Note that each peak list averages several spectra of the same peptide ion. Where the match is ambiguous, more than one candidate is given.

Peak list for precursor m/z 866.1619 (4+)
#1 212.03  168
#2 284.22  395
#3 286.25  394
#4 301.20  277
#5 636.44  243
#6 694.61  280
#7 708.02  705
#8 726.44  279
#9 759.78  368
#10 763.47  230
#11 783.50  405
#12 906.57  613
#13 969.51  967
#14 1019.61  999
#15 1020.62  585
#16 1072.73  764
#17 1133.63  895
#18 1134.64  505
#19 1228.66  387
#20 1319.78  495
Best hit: HRPSSAFN(deam)APYWTTNSGAPVWNNDSSLTVGAR (0.45) / HRPSSAFNAPYWTTN(deam)SGAPVWNNDSSLTVGAR (0.30) / HRPSSAFNAPYWTTNSGAPVWN(deam)NDSSLTVGAR (0.10) / something unlisted (0.15)
From protein: Catalase isozyme 2 (CAT2, P12365)
Residues: 6-37
Taxon: Zea mays
Assigned peaks (top candidate): 286.25 (y3-NH3), 636.44 (b6), 783.50 (b7), 969.51 (b9), 1019.61 (y10), 1020.62 (y10 M+1), 1133.63 (y11), 1134.64 (y11 M+1), 1319.78 (y12)

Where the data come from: Species sampled: Zea mays. Precursors were fragmented using HCD. Expect fragment mass errors of up to 0.5 m/z.